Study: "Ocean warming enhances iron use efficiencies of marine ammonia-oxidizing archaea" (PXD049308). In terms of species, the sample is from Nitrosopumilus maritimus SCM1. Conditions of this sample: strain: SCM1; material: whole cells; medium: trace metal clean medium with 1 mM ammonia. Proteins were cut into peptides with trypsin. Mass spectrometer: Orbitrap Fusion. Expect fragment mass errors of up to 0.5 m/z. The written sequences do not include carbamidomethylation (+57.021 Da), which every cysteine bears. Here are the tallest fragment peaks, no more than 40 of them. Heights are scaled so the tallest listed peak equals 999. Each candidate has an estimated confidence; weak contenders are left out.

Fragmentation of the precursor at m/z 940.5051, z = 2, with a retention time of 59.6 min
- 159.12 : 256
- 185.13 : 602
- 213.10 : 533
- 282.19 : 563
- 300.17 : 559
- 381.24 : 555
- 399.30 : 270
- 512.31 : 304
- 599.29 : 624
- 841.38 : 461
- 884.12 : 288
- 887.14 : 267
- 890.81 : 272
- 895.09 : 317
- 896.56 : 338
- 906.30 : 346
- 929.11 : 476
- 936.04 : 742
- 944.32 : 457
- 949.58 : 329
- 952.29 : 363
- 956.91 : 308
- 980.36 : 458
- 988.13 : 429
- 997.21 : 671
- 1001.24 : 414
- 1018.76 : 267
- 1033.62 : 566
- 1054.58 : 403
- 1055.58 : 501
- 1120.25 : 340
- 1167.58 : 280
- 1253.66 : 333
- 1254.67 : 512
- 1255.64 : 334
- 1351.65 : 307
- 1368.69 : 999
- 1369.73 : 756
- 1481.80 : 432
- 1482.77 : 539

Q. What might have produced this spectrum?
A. IVSVLNSIDNLLSSYDK (prob. 99%)

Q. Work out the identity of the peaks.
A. 1368.69 is y12, 1369.73 is y12+i, 599.29 is y5, 185.13 is a2, 282.19 is b3-H2O, 300.17 is b3, 381.24 is b4-H2O, 213.10 is b2, 1254.67 is y11, 1055.58 is b10, 1481.80 is y13, 1054.58 is y9, 1255.64 is y11+i, 512.31 is y4 or b5, 884.12 is y16^2, 1167.58 is y10, 399.30 is b4

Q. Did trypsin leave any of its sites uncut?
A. None.

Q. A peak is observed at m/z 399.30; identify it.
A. The peak at m/z 399.30 comes from b4, that is, the first 4 residues (IVSV), charge 1+.

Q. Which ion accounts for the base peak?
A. Peak at m/z 1368.69, assigned y12: the last 12 residues (NSIDNLLSSYDK), charge 1+.

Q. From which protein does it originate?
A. Restriction modification system DNA specificity domain (Nmar_0607, A9A374), residues 183 to 199.